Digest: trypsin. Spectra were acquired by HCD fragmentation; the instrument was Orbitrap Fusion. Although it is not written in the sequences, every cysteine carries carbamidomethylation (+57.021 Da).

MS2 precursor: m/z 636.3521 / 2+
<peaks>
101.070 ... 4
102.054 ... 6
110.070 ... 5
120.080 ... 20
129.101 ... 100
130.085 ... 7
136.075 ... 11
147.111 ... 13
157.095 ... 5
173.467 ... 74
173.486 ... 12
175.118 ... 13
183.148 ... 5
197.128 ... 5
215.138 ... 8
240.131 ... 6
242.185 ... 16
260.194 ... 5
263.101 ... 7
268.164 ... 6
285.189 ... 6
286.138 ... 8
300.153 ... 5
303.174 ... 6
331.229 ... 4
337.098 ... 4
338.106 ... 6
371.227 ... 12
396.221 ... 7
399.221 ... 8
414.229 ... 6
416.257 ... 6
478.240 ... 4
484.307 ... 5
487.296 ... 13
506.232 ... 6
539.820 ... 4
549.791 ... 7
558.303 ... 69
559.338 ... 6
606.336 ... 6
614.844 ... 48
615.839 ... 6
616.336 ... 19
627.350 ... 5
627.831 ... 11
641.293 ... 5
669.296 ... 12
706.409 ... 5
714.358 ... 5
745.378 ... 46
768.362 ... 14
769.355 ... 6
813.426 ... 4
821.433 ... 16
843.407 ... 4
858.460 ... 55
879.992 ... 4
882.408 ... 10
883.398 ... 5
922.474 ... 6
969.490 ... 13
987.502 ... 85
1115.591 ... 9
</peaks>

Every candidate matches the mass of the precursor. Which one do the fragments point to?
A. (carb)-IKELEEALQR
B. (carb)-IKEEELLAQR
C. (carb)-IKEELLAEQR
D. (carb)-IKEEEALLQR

Candidate A: (carb)-IKELEEALQR.

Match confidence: probable, 85%
Ion assignments: a1 (129.10), y8 (987.50), y9(2+) (558.30), y7 (858.46), y6 (745.38), y5 (616.34), b6-NH3 (768.36), y8-H2O (969.49), y4 (487.30), y1 (175.12), int. KEL (371.23), precursor-NH3(2+) (627.83), y9 (1115.59), b3-H2O (396.22), y9-NH3(2+) (549.79), b3 (414.23), b2 (285.19), y3 (416.26), y2 (303.17), b2-NH3 (268.16), E immonium (102.05), b1 (157.10), Q immonium (101.07)